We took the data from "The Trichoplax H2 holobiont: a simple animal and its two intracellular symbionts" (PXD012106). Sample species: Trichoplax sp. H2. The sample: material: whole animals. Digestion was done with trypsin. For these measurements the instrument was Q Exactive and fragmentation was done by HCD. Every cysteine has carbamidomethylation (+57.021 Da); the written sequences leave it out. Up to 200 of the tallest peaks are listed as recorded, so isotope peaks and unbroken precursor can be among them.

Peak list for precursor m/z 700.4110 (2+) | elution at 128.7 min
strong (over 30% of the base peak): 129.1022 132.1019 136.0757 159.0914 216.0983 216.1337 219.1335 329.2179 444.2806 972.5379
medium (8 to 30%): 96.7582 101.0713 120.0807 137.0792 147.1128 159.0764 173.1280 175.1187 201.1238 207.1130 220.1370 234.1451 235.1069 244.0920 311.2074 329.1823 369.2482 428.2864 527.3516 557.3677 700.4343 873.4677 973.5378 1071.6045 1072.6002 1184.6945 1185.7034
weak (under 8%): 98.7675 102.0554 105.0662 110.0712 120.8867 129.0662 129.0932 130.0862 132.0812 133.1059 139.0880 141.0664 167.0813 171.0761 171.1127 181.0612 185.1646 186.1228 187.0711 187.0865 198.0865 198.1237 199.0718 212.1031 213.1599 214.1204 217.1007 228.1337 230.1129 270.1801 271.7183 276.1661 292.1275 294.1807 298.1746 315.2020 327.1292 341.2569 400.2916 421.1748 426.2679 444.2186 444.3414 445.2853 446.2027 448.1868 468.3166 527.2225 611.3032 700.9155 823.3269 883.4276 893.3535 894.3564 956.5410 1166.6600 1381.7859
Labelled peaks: 129.1022 is y1-H2O | 444.2806 is y4 | 216.1337 is b2 | 972.5379 is y9 | 329.2179 is b3 | 311.2074 is b3-H2O | 234.1451 is y2 | 428.2864 is b4 | 873.4677 is y8 | 1071.6045 is y10 | 1184.6945 is y11 | 557.3677 is y5 | 173.1280 is internal-LS-CO | 147.1128 is y1 | 201.1238 is internal-LS | 1072.6002 is y10+i | 973.5378 is y9+i | 527.3516 is b5 | 1185.7034 is y11+i | 400.2916 is a4 | 298.1746 is internal-PLS | 198.1237 is b2-H2O | 130.0862 is y1-NH3 | 341.2569 is internal-KLV | 426.2679 is y4-H2O | 956.5410 is b9 | 185.1646 is internal-LV-CO | 214.1204 is internal-VN | 445.2853 is y4+i | 186.1228 is internal-VN-CO | 213.1599 is internal-LV
Interpretation: SKLVVNSDIPLSK (99%)
Modified residues: none; Calculated monoisotopic mass: 1398.8082 Da; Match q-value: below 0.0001; Precursor neutral mass: 1398.807 Da